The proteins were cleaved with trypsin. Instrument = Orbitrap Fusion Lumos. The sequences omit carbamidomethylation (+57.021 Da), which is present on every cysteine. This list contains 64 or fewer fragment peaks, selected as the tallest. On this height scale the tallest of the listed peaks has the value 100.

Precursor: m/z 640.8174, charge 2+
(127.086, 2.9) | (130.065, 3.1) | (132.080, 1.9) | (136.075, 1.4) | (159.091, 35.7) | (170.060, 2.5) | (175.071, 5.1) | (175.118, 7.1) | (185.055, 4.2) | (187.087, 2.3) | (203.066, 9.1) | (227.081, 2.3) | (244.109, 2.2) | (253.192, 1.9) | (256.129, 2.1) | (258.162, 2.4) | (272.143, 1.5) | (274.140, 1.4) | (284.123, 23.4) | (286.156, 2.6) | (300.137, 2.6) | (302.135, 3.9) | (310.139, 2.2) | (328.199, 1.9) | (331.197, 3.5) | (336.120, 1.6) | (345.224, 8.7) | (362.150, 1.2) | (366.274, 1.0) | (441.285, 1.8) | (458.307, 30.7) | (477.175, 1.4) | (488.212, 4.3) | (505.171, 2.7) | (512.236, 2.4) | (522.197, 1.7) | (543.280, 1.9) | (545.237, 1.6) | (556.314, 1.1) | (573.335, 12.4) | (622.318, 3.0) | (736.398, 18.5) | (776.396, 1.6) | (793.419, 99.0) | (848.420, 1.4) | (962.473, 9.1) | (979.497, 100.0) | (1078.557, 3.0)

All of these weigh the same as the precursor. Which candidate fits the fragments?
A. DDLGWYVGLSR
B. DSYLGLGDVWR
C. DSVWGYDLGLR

Choose C, DSVWGYDLGLR. Count the b and y ions that match: 1 for A, 3 for B and 12 for C.

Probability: 99%
What each peak is:
Imm-Y: 136.075
Imm-W: 159.091
a2: 175.071
y1: 175.118
b2-H2O: 185.055
b2: 203.066
internal WG: 244.109
internal VW-CO: 258.162
a3: 274.140
b3-H2O: 284.123
internal VW: 286.156
b3: 302.135
y3-NH3: 328.199
internal GYD: 336.120
y3: 345.224
y4-NH3: 441.285
y4: 458.307
b4: 488.212
internal WGYD: 522.197
b5: 545.237
y5-NH3: 556.314
y5: 573.335
y6: 736.398
y7-NH3: 776.396
y7: 793.419
y8-NH3: 962.473
y8: 979.497
y9: 1078.557